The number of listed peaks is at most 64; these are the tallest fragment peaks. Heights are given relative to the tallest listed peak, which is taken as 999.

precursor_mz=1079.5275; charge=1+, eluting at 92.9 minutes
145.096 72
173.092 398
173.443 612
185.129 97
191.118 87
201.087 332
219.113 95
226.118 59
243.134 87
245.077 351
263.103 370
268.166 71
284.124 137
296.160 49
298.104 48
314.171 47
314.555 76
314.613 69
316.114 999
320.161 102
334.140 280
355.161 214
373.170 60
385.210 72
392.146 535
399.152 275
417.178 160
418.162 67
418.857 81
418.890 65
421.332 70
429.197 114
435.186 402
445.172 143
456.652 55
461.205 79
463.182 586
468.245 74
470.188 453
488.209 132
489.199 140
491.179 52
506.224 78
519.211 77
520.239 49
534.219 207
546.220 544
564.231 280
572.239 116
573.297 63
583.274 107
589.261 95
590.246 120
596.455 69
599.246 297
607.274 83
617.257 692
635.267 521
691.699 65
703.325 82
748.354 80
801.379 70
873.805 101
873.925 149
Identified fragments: 173.092 = b2 +TA, 320.161 = b3 +F, 435.186 = b4 +D, 564.231 = b5 +E, 635.267 = b6 +A, 748.354 = b7 +I, 243.134 = y2-H2O, 314.171 = y3-H2O, 546.220 = b5-H2O, 617.257 = b6-H2O, 801.379 = b8-H2O, 145.096 = a2, 607.274 = a6, 298.104 = internal DEA-H2O, 316.114 = internal DEA, 334.140 = internal AFD, 385.210 = internal EAIA, 392.146 = internal FDE, 429.197 = internal DEAI, 463.182 = internal AFDE
Putative IDs: {"TAFDEAIAEL": 0.99}
PTMs: none
Formula: C48H74N10O18
Theoretical neutral mass: 1078.5183 Da
Precursor error: +1.8 ppm
Bond coverage: 6 of 9
Observed mass: 1078.520 Da

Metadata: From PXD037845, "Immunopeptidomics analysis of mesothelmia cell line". Species: Homo sapiens. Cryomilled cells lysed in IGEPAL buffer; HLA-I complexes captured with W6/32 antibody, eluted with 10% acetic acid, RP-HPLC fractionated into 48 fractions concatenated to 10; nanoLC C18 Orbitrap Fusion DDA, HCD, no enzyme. These peptides were analyzed without prior protease digestion. Measurements were performed with Orbitrap Fusion as the instrument.